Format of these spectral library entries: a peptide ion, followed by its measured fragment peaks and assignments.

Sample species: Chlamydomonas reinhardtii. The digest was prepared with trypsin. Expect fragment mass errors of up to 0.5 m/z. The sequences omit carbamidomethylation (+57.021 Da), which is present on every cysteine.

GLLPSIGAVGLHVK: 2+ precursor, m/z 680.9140
284.2	6	b3
460.2	5	?
496.2	5	y4
530.5	6	?
539.3	100	y11^2+
539.9	97	?
553.3	10	y5
563.4	7	b6-H2O
564.3	4	?
566.0	11	?
573.3	4	?
581.4	10	b6
582.5	6	?
590.5	3	?
596.1	30	y12^2+
596.9	6	?
604.2	3	?
606.4	10	?
610.4	4	?
615.3	12	?
616.0	6	?
620.7	4	?
626.4	6	?
635.3	4	?
636.4	6	?
637.6	4	?
638.4	3	?
646.2	8	?
649.4	4	?
652.6	15	y6 or y13^2+
653.3	39	?
654.6	12	?
657.2	5	?
663.2	18	?
664.2	7	?
665.1	7	?
669.2	8	?
670.2	4	?
672.1	25	prec-H2O^2+
672.9	7	?
688.6	4	?
707.4	6	?
715.3	8	?
723.7	4	?
746.0	8	?
771.5	9	?
780.5	30	y8
781.5	17	y8 isotope
808.6	5	b9
812.0	3	?
814.4	13	?
815.3	4	?
851.1	4	?
894.6	4	?
915.2	5	?
916.2	3	?
931.7	3	?
980.7	4	y10
981.6	3	?
1077.8	34	y11
1078.7	26	y11 isotope
1079.6	8	?
1115.8	3	b12
1215.8	3	?
Confidence: confident, 99%

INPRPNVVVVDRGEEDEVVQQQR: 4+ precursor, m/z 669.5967
228.1	3	b2
280.2	2	?
303.2	2	y2
329.8	5	?
396.3	2	?
431.3	9	y3
445.9	5	?
459.8	5	?
460.8	2	?
495.4	3	?
536.5	7	?
542.0	7	?
559.3	22	y4
560.4	5	?
577.4	4	?
597.4	3	?
622.2	2	?
631.1	3	?
634.5	2	?
640.5	11	b17^3+ or y5-H2O
641.4	6	?
648.0	2	?
651.3	2	?
652.4	5	?
658.4	19	y5
659.5	6	y5 isotope
660.6	8	?
661.4	2	?
698.5	2	?
706.7	7	?
749.2	3	?
751.3	4	?
757.6	2	y6
773.8	4	?
791.8	7	?
792.5	3	?
811.2	9	y21-H2O^3+ or y21-NH3^3+
812.0	2	?
813.5	3	?
817.2	100	y21^3+
818.4	2	?
834.7	4	?
835.5	6	?
838.3	5	?
844.1	5	y14^2+
845.1	2	?
846.7	2	?
854.8	3	?
855.4	7	?
880.5	2	?
893.7	13	y15^2+
894.7	3	?
895.5	3	b16^2+
896.2	4	?
918.5	2	?
960.2	50	b17^2+
961.1	18	?
1001.7	2	y8
1009.7	46	b18^2+
1010.6	18	?
1059.3	9	b19^2+
1060.2	4	?
1123.5	3	?
1124.5	3	?
Confidence: confident, 99%

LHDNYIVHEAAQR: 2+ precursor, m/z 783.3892
251.1	18	b2
348.2	12	b3-H2O
366.2	16	b3
374.2	10	y3
445.3	31	y4
574.4	37	y5
601.1	18	y10^2+
615.4	12	a5
626.4	12	b5-NH3
643.3	37	b5
644.4	9	b5 isotope
650.1	10	?
658.6	68	y11^2+
711.4	100	y6
712.4	25	y6 isotope
715.0	10	?
718.1	7	y12-H2O^2+
719.3	9	?
720.1	8	?
727.0	73	y12^2+
728.4	10	a6
732.1	33	?
732.9	13	?
739.4	15	b6-NH3
742.5	13	?
747.3	7	?
750.7	10	?
753.1	17	?
754.4	15	?
756.5	52	b6
757.6	31	b6 isotope
761.4	9	?
763.7	8	?
765.1	24	?
766.0	72	?
766.8	12	?
769.6	14	?
771.7	9	?
772.6	29	?
774.2	31	?
774.9	41	prec-H2O^2+
775.5	45	?
810.5	100	y7
811.5	28	y7 isotope
838.5	11	b7-NH3
855.5	41	b7
856.5	18	b7 isotope
857.8	9	?
921.2	12	?
923.6	69	y8
924.6	20	y8 isotope
930.1	9	?
992.6	25	b8
993.6	7	b8 isotope
1086.6	26	y9
1087.7	11	y9 isotope
1121.6	20	b9
1122.5	12	b9 isotope
1192.7	12	b10
1200.7	48	y10
1201.7	27	y10 isotope
1315.7	62	y11
1316.7	35	y11 isotope
1391.8	10	b12
Confidence: confident, 99%

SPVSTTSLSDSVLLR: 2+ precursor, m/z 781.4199
284.2	6	b3
371.2	5	b4
401.3	9	y3
454.2	7	b5-H2O
500.5	5	y4
507.8	7	?
537.2	8	?
547.4	37	?
548.4	20	?
555.3	10	b6-H2O
573.3	6	b6
587.4	18	y5
624.3	6	?
642.4	5	b7-H2O
672.1	25	?
672.8	10	?
702.5	15	y6
703.4	5	y6 isotope
714.6	7	?
719.4	6	?
720.4	7	?
737.7	17	?
738.6	6	?
741.1	7	?
745.8	30	?
754.2	9	?
755.5	16	b8-H2O
756.6	7	b8-H2O isotope
763.4	42	?
764.0	24	?
765.6	6	?
771.7	8	?
772.5	18	?
789.5	39	y7
790.5	10	y7 isotope
793.6	6	?
819.5	5	?
821.2	18	?
860.5	6	b9
867.7	9	?
898.6	8	?
902.6	25	y8
903.5	9	y8 isotope
915.3	6	?
929.1	5	?
948.7	31	?
949.6	17	?
975.5	11	b10
989.6	41	y9
990.6	15	y9 isotope
1006.6	9	?
1007.7	21	?
1008.5	10	?
1013.7	67	?
1014.7	100	?
1015.7	45	?
1016.7	7	?
1090.7	30	y10
1091.6	11	y10 isotope
1191.7	20	y11
1192.7	9	y11 isotope
1242.7	6	?
1278.8	31	y12
1279.7	14	y12 isotope
Confidence: confident, 99%

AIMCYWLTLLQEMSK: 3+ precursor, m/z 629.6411
419.2	11	?
424.8	5	y7^2+
475.4	10	y8^2+
494.3	8	y4
495.2	4	?
511.4	10	b8-H2O^2+
520.4	6	b8^2+
532.4	9	?
537.8	7	?
538.7	5	?
561.3	4	?
562.6	8	?
566.3	4	?
567.9	36	b9-H2O^2+
568.9	8	?
569.9	9	?
572.2	36	?
575.8	4	?
576.7	6	?
578.3	4	?
598.5	13	?
599.4	9	?
600.2	5	?
602.0	9	?
604.3	6	y5-H2O
605.4	19	?
609.1	5	?
610.5	21	?
611.5	100	?
612.3	39	?
613.1	4	?
617.3	5	?
618.1	27	?
618.8	5	?
620.1	10	?
621.1	6	?
622.3	16	y5
661.2	5	?
669.7	7	?
670.4	5	?
726.5	18	?
727.5	6	?
732.4	7	?
735.4	25	y6
736.3	10	y6 isotope
762.1	12	b12^2+
777.9	4	?
825.4	5	b6
843.1	17	y13-H2O^2+
843.9	4	?
848.4	9	y7
852.1	16	y13^2+
852.9	6	?
857.7	30	?
871.1	8	b14^2+
938.4	8	b7
949.6	7	y8
1021.5	9	b8-H2O
1022.5	4	b8-H2O isotope
1039.5	7	b8
1040.6	4	b8 isotope
1092.4	6	?
1095.4	5	?
1138.6	6	?
Confidence: confident, 99%